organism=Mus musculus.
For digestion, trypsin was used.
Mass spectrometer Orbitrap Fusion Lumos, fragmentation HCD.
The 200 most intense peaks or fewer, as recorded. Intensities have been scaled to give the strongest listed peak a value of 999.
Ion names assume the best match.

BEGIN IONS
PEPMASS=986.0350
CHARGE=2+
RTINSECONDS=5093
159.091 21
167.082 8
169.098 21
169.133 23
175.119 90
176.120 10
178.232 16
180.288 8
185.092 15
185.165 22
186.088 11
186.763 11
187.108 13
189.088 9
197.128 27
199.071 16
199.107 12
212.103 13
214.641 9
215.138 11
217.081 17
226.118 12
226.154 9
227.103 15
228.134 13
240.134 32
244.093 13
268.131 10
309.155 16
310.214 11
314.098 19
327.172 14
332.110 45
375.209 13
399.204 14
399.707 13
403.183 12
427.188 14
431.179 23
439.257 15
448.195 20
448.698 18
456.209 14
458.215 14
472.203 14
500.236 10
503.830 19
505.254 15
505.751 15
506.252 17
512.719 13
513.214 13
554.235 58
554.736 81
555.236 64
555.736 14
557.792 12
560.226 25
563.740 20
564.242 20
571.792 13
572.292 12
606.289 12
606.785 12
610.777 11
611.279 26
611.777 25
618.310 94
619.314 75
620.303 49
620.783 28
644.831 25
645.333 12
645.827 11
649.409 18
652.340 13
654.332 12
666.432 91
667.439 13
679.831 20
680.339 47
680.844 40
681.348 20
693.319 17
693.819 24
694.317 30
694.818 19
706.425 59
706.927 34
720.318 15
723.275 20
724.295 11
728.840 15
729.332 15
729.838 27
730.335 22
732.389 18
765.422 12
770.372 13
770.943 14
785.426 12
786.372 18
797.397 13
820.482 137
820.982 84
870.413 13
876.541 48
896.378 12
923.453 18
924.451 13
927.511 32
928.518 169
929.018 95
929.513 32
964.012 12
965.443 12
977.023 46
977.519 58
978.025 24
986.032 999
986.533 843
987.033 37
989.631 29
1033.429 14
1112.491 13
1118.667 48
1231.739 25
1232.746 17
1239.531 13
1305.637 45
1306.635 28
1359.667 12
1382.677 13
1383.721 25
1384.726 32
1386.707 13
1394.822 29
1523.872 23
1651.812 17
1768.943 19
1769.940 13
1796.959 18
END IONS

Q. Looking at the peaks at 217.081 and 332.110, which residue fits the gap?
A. The separation is 115.029, consistent with aspartate (D) at residue mass 115.027.

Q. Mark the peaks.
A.
175.119  y(1) +R
666.432  y(6)
503.830  y(9)(2+) +IAR
706.425  y(12)(2+) +YLE
770.943  y(13)(2+) +E
820.482  y(14)(2+) +V
928.518  y(16)(2+) +TD
217.081  b(2) +DT
332.110  b(3) +D
431.179  b(4) +V
560.226  b(5) +E
723.275  b(6) +Y
1305.637  b(11)
1796.959  b(16)
649.409  y(6)-NH3
876.541  y(8)-NH3
989.631  y(9)-NH3
1118.667  y(10)-NH3
1231.739  y(11)-NH3
1394.822  y(12)-NH3
1523.872  y(13)-NH3
199.071  b(2)-H2O
314.098  b(3)-H2O
189.088  a(2)
403.183  a(4)
1768.943  a(16)
977.023  precursor-H2O(2+)
986.032  precursor(2+)
176.120  y(1)+i
667.439  y(6)+i
706.927  y(12)(2+)+i
820.982  y(14)(2+)+i
929.018  y(16)(2+)+i
929.513  y(16)(2+)+2i
977.519  precursor-H2O(2+)+i
978.025  precursor-H2O(2+)+2i
986.533  precursor(2+)+i
987.033  precursor(2+)+2i
1232.746  y(11)-NH3+i
1306.635  b(11)+i
1769.940  a(16)+i

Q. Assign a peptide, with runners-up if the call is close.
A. DTDVEYLEIARPPLALR, probability 99%